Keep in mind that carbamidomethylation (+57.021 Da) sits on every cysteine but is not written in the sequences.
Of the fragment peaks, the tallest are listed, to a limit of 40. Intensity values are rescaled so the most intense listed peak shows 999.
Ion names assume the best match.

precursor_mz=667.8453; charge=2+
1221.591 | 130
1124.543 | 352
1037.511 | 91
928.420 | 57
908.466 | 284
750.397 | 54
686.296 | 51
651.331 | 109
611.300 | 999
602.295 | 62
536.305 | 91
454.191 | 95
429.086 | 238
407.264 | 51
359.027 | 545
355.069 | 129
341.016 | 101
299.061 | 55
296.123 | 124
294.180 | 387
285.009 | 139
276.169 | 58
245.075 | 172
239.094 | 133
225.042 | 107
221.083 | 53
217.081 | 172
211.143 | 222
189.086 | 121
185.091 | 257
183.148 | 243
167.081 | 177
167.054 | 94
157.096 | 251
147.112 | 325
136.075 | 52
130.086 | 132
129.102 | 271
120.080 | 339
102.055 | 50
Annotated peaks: imm. E at 102.055, imm. F at 120.080, y(1)-H2O at 129.102, y(1)-NH3 at 130.086, y(1) at 147.112, internal-PS-CO at 157.096, internal-PS-H2O at 167.081, a(2) at 183.148, internal-PS at 185.091, internal-SE-CO at 189.086, b(2) at 211.143, internal-SE at 217.081, internal-DE at 245.075, y(2)-H2O at 276.169, y(2) at 294.180, y(3) at 407.264, y(4) at 536.305, y(11)-H2O^2 at 602.295, y(11)^2 at 611.300, y(5) at 651.331, y(6) at 750.397, y(8) at 908.466, b(9) at 928.420, y(9) at 1037.511, y(10) at 1124.543, y(11) at 1221.591
Rank 1: IPSEGTVDEIFK (confident, 99%)
Mods: none
Molecular formula: C60H95N13O21
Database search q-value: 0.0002
Order not fixed by the main ion series: G5-T6

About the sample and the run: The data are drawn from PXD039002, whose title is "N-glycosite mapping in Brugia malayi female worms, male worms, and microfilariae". Origin (species): Brugia malayi. Worm lysis in SDS/DTT, FASP trypsin digestion, optional Fbs1-GYR N-glycopeptide enrichment, PNGase F deglycosylation in 18O water; nanoLC C18 (Aurora 25 cm) 180 min gradient, Q Exactive, top-10 stepped-energy HCD, technical triplicates. The sample: material: whole worms; time: adult female; treatment: PNGase F deglycosylation in 18O water; extract: total tryptic peptides (no enrichment). The peptides result from digestion with trypsin. How were the spectra acquired? On Q Exactive, using HCD.